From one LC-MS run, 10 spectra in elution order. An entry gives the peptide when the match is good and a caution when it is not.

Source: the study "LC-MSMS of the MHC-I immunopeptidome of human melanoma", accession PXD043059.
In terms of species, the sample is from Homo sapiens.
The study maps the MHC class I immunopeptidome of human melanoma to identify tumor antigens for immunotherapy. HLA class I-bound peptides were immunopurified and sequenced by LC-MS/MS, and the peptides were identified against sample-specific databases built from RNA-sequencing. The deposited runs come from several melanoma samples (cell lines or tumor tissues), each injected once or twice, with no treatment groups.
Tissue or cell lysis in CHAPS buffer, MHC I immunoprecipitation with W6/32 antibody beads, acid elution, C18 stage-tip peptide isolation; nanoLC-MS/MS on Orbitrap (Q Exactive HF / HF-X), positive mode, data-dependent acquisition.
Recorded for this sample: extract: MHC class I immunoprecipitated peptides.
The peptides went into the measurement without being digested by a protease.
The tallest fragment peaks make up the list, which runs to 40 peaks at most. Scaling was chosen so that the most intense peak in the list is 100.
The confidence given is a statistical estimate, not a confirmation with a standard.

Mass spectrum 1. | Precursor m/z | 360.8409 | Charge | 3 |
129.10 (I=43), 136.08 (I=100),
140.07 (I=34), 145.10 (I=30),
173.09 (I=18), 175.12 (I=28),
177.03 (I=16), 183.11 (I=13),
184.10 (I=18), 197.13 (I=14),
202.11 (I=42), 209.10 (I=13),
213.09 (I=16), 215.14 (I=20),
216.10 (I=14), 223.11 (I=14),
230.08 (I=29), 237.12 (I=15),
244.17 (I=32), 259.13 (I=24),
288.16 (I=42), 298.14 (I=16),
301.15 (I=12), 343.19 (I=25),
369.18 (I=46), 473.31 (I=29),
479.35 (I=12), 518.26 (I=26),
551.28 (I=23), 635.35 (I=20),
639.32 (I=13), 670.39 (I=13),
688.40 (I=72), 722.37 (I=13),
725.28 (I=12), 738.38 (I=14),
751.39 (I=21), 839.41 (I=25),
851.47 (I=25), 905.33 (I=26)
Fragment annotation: no assignments
Suggested sequence: none found

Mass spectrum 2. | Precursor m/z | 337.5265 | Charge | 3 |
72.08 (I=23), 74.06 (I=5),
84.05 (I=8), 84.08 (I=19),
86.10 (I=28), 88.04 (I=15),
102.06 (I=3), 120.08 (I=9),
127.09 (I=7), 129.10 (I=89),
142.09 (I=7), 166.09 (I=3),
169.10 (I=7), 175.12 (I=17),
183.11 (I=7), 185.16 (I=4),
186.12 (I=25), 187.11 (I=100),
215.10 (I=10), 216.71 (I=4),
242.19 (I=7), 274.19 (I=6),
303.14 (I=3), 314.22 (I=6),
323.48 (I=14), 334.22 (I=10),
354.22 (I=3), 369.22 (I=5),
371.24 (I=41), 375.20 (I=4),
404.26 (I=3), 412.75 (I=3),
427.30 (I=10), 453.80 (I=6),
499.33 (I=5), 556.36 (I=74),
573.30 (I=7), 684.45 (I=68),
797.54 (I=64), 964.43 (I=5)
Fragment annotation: no assignments
Suggested sequence: no reliable match
Part of the spectrum fits: DVIKGKPVR, charge 3, m/z 337.88; its peaks: y1 175.12, b2 215.10, y2 274.19, y3 371.24, y4 499.33, y5 556.36, y6 684.45, y7 797.54

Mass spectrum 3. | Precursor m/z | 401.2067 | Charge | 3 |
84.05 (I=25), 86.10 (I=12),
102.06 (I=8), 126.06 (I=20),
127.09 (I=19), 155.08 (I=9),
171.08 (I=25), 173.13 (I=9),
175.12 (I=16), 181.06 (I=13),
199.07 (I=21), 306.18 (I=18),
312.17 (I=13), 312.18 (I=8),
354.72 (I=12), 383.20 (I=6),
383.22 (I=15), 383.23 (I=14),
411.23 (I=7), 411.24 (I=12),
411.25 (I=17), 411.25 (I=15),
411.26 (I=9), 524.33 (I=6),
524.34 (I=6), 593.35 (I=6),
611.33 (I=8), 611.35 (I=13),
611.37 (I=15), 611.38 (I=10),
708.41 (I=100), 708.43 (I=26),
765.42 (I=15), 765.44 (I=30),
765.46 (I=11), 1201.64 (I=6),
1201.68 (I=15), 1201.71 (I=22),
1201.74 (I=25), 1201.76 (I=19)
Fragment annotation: no assignments
Suggested sequence: no confident match

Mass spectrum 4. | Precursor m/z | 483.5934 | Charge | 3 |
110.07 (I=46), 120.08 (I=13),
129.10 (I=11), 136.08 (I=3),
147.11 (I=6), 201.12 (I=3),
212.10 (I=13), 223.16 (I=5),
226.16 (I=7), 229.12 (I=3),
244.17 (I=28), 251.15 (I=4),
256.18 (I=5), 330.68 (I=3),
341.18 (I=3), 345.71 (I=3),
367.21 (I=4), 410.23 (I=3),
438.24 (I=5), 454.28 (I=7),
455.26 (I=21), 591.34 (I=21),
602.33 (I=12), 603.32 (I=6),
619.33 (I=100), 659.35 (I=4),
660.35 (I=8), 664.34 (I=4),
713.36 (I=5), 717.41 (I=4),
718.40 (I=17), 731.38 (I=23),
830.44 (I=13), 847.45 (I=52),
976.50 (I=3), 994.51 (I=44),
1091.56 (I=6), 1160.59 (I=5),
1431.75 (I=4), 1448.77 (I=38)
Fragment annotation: no assignments
Suggested sequence: none found

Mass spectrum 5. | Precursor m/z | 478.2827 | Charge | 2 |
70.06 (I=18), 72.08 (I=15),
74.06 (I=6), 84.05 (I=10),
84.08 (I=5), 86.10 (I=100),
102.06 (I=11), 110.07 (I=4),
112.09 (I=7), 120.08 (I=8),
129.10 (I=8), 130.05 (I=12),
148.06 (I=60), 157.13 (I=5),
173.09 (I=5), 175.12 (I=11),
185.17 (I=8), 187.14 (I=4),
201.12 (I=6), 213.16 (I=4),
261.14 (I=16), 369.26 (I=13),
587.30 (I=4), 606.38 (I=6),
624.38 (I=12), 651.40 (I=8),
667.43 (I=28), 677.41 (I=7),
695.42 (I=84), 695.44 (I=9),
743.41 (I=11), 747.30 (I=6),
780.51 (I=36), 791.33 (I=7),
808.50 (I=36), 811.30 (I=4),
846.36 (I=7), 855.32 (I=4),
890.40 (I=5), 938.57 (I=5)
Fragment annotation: L/I immonium 86.10, b7 695.42, y1 148.06, b8 808.50, a8 780.51, a7 667.43, P immonium 70.06, y2 261.14, V immonium 72.08, b3 369.26, y1-H2O 130.05, b6 624.38, y7 743.41, E immonium 102.06, E-H2O immonium 84.05, a2 185.17, b7-H2O 677.41, R-NH3 immonium 112.09, T immonium 74.06, b6-H2O 606.38, int TA 173.09, b2 213.16, y6 587.30
Suggested sequence: LVRPGTALE
Conf.: more likely than not, 75%

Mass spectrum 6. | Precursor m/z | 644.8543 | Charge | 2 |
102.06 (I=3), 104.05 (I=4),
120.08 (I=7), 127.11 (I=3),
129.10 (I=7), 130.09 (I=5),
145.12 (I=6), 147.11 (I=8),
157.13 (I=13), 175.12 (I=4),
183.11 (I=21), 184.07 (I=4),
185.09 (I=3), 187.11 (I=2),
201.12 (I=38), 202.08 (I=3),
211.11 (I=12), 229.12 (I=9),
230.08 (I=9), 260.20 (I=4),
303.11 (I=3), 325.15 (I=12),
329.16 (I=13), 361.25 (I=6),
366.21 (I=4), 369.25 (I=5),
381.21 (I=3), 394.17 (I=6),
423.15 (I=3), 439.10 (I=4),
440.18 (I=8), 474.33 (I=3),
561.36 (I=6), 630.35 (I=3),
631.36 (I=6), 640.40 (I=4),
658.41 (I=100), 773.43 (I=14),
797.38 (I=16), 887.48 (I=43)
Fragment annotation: no assignments
Suggested sequence: not identified

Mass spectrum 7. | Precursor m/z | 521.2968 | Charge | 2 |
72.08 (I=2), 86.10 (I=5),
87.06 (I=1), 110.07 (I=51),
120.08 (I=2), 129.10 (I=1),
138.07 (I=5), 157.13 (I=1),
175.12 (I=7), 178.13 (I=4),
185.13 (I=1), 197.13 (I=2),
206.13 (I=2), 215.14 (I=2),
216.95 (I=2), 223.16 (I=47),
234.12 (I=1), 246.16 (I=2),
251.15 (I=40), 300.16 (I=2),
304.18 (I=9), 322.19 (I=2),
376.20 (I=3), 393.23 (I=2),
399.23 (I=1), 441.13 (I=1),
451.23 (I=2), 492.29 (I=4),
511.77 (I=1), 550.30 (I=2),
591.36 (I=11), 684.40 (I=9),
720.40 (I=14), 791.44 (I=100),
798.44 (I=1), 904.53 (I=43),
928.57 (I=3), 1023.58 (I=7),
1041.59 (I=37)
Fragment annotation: y7 791.44, H immonium 110.07, a2 223.16, y8 904.53, b2 251.15, b7 720.40, y2-H2O 304.18, L/I immonium 86.10, y4 492.29, y3-NH3 376.20, y2 322.19, y3 393.23, F immonium 120.08, int LAD 300.16, b5 550.30, V immonium 72.08, int LADV 399.23, int LA 185.13, int LA-CO 157.13
Suggested sequence: HLLADVARF
Conf.: highly likely, 85%
PTMs: none
Cleavages seen: 5 of 8
Organism: Homo sapiens
Residues whose order the peaks leave open: L3-D5, R8-F9

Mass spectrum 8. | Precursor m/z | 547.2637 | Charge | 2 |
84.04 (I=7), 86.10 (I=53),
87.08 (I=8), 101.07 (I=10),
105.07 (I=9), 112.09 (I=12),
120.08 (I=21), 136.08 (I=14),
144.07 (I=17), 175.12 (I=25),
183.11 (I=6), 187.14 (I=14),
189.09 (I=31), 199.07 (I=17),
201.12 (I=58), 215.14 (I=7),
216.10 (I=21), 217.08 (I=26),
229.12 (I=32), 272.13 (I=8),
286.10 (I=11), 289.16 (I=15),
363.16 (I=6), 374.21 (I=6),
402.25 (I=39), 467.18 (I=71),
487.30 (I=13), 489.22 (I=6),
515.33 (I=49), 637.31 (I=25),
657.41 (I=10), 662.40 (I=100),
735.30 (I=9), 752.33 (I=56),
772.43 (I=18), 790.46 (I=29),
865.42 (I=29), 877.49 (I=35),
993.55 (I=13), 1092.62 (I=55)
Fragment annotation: a2 201.12, y6 752.33, L/I immonium 86.10, b2 229.12, y7 865.42, y1 175.12, y5 637.31, F immonium 120.08, y2 289.16, R-NH3 immonium 112.09, y6-NH3 735.30, y2-NH3 272.13
Suggested sequence: DLIDNSFNR
Conf.: more likely than not, 80%
Another precursor seems to contribute: DTSQFILNR, charge 2, m/z 547.29; its peaks: b2 217.08, y3 402.25, y4 515.33, y5 662.40, y6 790.46, y7 877.49

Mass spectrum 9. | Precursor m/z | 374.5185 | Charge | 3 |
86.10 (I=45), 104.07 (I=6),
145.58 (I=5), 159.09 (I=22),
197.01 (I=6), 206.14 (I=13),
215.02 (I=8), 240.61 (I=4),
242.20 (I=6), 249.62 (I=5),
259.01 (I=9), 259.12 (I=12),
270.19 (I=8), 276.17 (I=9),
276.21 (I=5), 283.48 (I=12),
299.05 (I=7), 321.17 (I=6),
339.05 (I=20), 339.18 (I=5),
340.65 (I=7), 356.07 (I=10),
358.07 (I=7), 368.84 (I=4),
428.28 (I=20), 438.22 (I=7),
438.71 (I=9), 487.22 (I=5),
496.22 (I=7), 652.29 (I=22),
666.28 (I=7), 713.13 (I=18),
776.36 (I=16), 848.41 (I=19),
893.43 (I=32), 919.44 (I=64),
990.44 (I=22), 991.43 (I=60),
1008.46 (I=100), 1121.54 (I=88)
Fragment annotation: no assignments
Suggested sequence: no peptide assigned

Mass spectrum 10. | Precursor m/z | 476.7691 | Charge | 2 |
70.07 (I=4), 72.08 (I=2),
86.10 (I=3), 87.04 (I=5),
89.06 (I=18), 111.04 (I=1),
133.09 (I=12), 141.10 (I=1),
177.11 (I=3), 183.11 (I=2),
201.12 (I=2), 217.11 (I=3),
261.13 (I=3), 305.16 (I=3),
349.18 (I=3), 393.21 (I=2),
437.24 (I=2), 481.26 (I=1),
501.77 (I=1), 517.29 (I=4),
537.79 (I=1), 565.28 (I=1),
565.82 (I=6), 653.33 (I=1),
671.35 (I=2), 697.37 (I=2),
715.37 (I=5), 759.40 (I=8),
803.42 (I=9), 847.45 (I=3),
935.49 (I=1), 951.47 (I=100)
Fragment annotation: no assignments
Suggested sequence: no peptide assigned